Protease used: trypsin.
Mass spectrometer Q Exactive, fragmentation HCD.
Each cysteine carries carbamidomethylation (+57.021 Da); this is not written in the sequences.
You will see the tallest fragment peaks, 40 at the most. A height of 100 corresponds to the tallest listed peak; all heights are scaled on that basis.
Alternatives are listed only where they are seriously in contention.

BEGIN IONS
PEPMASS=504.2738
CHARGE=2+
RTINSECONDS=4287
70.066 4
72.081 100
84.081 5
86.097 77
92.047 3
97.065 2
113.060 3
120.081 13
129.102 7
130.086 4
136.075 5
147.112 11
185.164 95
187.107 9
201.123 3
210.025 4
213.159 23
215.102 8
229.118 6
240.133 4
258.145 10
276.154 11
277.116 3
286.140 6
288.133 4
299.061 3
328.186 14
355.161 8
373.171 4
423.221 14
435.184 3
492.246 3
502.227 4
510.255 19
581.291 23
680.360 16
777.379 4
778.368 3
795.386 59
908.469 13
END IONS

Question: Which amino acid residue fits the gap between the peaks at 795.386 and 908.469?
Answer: Delta = 113.083; match: leucine or isoleucine (L/I) (residue mass 113.084).

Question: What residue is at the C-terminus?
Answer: K = lysine.

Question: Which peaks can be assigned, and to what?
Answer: 147.112 is y1 | 276.154 is y2 | 423.221 is y3 | 510.255 is y4 | 581.291 is y5 | 680.360 is y6 | 795.386 is y7 | 908.469 is y8 | 213.159 is b2 | 328.186 is b3 | 129.102 is y1-18 | 130.086 is y1-17 | 258.145 is y2-18 | 492.246 is y4-18 | 777.379 is y7-18 | 185.164 is a2 | 187.107 is int. DV-28 | 201.123 is int. LD-28 | 215.102 is int. DV | 229.118 is int. LD | 277.116 is int. FE | 286.140 is int. DVA | 373.171 is int. DVAS | 435.184 is int. ASFE | 72.081 is immonium V | 84.081 is immonium K-17 | 86.097 is immonium L/I | 120.081 is immonium F

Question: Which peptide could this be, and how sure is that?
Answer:
1. VLDVASFEK: firm, 99%

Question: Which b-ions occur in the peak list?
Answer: b2 and b3.

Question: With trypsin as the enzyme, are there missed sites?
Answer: Zero missed sites.